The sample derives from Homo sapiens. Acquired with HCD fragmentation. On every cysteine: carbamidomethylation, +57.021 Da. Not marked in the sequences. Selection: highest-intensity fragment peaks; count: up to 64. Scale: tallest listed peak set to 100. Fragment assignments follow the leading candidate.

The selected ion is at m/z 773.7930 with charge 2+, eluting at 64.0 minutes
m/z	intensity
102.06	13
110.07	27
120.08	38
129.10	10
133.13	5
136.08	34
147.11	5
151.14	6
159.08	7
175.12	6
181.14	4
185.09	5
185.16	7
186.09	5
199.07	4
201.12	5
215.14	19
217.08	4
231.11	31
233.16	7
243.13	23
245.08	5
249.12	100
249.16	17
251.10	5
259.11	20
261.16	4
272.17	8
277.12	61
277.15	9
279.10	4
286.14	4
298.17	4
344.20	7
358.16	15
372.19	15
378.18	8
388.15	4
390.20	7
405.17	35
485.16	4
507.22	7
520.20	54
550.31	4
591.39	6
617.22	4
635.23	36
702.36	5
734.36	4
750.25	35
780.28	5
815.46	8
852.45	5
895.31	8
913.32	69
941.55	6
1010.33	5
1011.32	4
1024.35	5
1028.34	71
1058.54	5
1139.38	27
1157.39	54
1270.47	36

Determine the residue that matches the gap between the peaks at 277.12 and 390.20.
The difference is 113.08, which corresponds to leucine or isoleucine (L/I), residue mass 113.08.

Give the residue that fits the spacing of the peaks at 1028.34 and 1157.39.
Measured gap 129.05 versus residue mass 129.04: a match to glutamate (E).

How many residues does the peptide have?
Peptide length = 12 residues.

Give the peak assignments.
249.12 (a2), 1028.34 (y8), 913.32 (y7), 277.12 (b2), 1157.39 (y9), 520.20 (y4), 120.08 (F immonium), 1270.47 (y10), 635.23 (y5), 750.25 (y6), 405.17 (y3), 136.08 (Y immonium), 1139.38 (y9-H2O), 243.13 (int(LE)), 259.11 (b2-H2O), 215.14 (int(LE-CO)), 358.16 (int(LED)), 372.19 (b3-H2O), 102.06 (a1), 895.31 (y7-H2O), 233.16 (int(FL-CO)), 390.20 (b3), 251.10 (int(DY-CO)), 1010.33 (y8-H2O), 245.08 (int(ED)), 1011.32 (y8-NH3), 279.10 (int(DY)), 261.16 (int(FL)), 617.22 (y5-H2O), 388.15 (y3-NH3), 217.08 (int(ED-CO))

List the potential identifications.
EFLEDYDDDRDD - confident, 99%

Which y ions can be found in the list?
y3, y4, y5, y6, y7, y8, y9 and y10.

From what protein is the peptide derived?
RNA-binding protein 25 (RBM25, P49756), residues 498 to 509.